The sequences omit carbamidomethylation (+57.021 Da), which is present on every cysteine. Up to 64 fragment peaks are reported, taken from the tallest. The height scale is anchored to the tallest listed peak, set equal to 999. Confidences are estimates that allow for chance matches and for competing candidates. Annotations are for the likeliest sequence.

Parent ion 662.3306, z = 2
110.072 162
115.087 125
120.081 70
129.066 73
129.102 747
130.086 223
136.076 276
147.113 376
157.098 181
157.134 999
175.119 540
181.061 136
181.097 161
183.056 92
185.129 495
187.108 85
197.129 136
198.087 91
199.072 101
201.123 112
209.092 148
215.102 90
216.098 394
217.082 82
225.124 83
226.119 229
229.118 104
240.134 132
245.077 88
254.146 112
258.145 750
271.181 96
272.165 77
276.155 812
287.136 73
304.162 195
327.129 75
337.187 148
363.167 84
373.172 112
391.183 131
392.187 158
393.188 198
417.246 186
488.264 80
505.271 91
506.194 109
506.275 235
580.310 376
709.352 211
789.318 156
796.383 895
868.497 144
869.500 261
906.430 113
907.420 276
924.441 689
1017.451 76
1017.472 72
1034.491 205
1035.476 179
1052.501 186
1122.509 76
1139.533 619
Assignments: 136.076 Imm-Y, 157.134 a2, 175.119 y1, 185.129 b2, 198.087 SQ-H2O internal, 199.072 SE-H2O internal, 201.123 LS internal, 216.098 SQ internal, 217.082 SE internal, 287.136 y2-NH3, 304.162 y2, 417.246 y3, 580.310 y4, 709.352 y5, 796.383 y6, 906.430 y7-H2O, 907.420 b8, 924.441 y7, 1034.491 y8-H2O, 1035.476 y8-NH3, 1052.501 y8, 1122.509 y9-NH3, 1139.533 y9
Putative IDs:
1. ALSQQSEYIER (confidence 0.99)
Modified residues: none | Chemical formula: C56H90N16O21 | Calculated monoisotopic mass: 1322.6466 Da | Order not shown by the fragments: A1-L2

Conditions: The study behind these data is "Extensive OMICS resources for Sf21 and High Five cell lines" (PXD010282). The study's record names Spodoptera frugiperda and Trichoplusia ni. Recorded for this sample: strain: Sf21; material: cells; extract: tryptic peptides, high pH reversed-phase prefractionated; method: MaxQuant Andromeda peak list, HCD FTMS. The digestion used trypsin. Charge deconvolution was applied to those fragments whose charge was readable.